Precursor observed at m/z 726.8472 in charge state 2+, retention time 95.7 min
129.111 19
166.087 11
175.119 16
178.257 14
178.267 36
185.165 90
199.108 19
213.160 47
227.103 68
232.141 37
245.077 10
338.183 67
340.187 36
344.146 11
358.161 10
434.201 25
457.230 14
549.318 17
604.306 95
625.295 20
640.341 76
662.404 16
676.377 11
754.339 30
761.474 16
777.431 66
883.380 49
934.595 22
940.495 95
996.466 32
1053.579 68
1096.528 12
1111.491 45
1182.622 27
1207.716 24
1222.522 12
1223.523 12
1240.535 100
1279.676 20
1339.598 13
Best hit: IVEDLEETADYR (confident, 99%)
Mods: none
Precursor mass error: +1.3 ppm
Share of listed intensity explained: 40%
Cleavages seen: 9 of 11
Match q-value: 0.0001
Taxon: Rhizobium etli
Observed mass: 1451.680 Da
Peaks accounted for:
129.111 19 ?
166.087 11 ?
175.119 16 y1
178.257 14 ?
178.267 36 ?
185.165 90 a2
199.108 19 ?
213.160 47 b2
227.103 68 ?
232.141 37 ?
245.077 10 ?
338.183 67 y2
340.187 36 ?
344.146 11 int VED
358.161 10 int EDL
434.201 25 ?
457.230 14 b4
549.318 17 ?
604.306 95 ?
625.295 20 y5
640.341 76 ?
662.404 16 ?
676.377 11 ?
754.339 30 y6
761.474 16 ?
777.431 66 ?
883.380 49 y7
934.595 22 ?
940.495 95 ?
996.466 32 y8
1053.579 68 ?
1096.528 12 ?
1111.491 45 y9
1182.622 27 ?
1207.716 24 ?
1222.522 12 y10-H2O
1223.523 12 y10-H2O isotope
1240.535 100 y10
1279.676 20 ?
1339.598 13 y11

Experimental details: Sample species: Rhizobium etli CFN 42. Sample details: strain: CFN42; material: free-living cells; setting: free-living culture; time: 6 h growth; medium: minimal medium with ammonium chloride and succinate. Peptides were generated by digestion with trypsin. The fragmentation method was HCD, and the measurements were made on LTQ.